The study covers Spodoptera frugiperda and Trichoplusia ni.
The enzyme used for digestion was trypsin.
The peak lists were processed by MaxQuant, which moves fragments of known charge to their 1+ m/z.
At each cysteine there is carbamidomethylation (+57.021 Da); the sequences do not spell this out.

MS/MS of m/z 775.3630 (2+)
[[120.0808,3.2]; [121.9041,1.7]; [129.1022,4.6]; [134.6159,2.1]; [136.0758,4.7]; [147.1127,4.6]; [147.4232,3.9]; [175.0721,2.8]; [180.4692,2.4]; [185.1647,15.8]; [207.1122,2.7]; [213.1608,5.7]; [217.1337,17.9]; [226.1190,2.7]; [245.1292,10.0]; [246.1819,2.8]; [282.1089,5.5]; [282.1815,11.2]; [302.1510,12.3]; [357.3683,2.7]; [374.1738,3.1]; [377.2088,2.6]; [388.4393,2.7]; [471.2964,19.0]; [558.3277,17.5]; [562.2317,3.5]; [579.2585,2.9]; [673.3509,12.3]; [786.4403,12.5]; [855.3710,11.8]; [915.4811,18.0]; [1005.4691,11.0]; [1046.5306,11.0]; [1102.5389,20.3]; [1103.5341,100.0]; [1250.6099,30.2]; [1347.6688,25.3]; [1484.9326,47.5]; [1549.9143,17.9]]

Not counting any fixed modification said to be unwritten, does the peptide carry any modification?
Nope.

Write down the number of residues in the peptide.
14 residues.

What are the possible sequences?
DSPFGMEIDSPQVK 99%

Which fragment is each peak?
1103.5341 y10, 1250.6099 y11, 1347.6688 y12, 471.2964 y4, 915.4811 y8, 217.1337 internal-PF-CO, 558.3277 y5, 786.4403 y7, 302.1510 internal-PFG, 673.3509 y6, 1046.5306 y9, 245.1292 internal-PF, 282.1089 b3-H2O, 147.1127 y1, 129.1022 y1-H2O, 562.2317 internal-PFGME, 120.0808 imm. F, 374.1738 internal-MEI, 175.0721 a2, 246.1819 y2, 226.1190 internal-PQ

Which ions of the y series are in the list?
y1, y2, y4, y5, y6, y7, y8, y9, y10, y11 and y12.